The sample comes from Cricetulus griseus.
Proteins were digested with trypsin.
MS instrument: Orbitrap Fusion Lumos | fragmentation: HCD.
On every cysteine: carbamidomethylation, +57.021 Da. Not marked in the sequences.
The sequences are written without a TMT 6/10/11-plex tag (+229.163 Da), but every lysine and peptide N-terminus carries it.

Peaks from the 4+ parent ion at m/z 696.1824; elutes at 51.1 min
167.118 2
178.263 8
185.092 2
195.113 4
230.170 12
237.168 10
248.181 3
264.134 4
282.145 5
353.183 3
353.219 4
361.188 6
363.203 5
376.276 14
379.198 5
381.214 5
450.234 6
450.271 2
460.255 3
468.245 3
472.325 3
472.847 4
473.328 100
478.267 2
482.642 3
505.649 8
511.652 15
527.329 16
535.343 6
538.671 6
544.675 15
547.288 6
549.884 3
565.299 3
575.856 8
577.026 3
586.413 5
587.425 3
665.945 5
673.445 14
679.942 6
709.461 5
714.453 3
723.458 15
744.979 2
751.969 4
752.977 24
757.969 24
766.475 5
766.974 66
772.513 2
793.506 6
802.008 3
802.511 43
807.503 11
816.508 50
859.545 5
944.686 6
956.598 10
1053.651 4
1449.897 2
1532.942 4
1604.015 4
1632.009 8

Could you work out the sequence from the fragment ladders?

Precursor neutral mass is 2780.700 Da (m/z 696.1824, charge state 4+).

y series, C-terminal residue first, counted from water plus a proton (19.018):
y1 376.276: +357.258 = K(+229.16)
y2 473.328: +97.052 = P
y3 586.413: +113.085 = L/I
y4 673.445: +87.032 = S
y5 772.513: +99.068 = V
y6 859.545: +87.032 = S
y7 956.598: +97.053 = P
y8 1053.651: +97.053 = P
Last y -> MH+ (whole peptide): 1728.06 = a stretch of undetermined residues

b series, reading in from the N-terminus, initial value a proton (1.007):
b1 587.425: +586.418 = K(+229.16) with the terminal +229.16
b2 944.686: +357.261 = K(+229.16)
b? 1532.942: +588.256 = a stretch of undetermined residues
b? 1632.009: +99.067 = V

Between the cleavages of b 1632.009 and y 1053.651, by the precursor mass: 97.06 = P

That gives KK[gap 588.256]VPPPSVSLPK; these steps do not settle the rest. L is written for L/I.

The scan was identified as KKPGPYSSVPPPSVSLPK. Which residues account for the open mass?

- PGPYSS: calculated 588.254, observed 588.256
Whole peptide: calculated 2780.698 Da, measured 2780.700.

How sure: near certain
Ions assigned: 473.328 = y2, 766.974 = b8 2+, 816.508 = b9 2+, 757.969 = b8-H2O 2+, 527.329 = y8 2+, 723.458 = b7 2+, 511.652 = b8 3+, 544.675 = b9 3+, 673.445 = y4, 376.276 = y1, 230.170 = intact tag, 807.503 = b9-H2O 2+, 237.168 = y2 2+, 956.598 = y7, 575.856 = y9 2+, 1632.009 = b9, 944.686 = b2, 679.942 = b6 2+, 379.198 = int. PPPS, 586.413 = y3, 859.545 = y6, 282.145 = int. PPS, 381.214 = int. SVPP, 195.113 = int. PP, 1604.015 = a9, 264.134 = int. PPS-H2O, 1532.942 = b8, 472.847 = b2 2+, 1053.651 = y8, 482.642 = b7 3+, 714.453 = b7-H2O 2+, 549.884 = b4 2+, 565.299 = int. PPPSVS, 577.026 = b10 3+, 587.425 = b1, 468.245 = int. PPSVS, 167.118 = int. PP-CO, 185.092 = int. PS, 478.267 = int. PPPSV, 772.513 = y5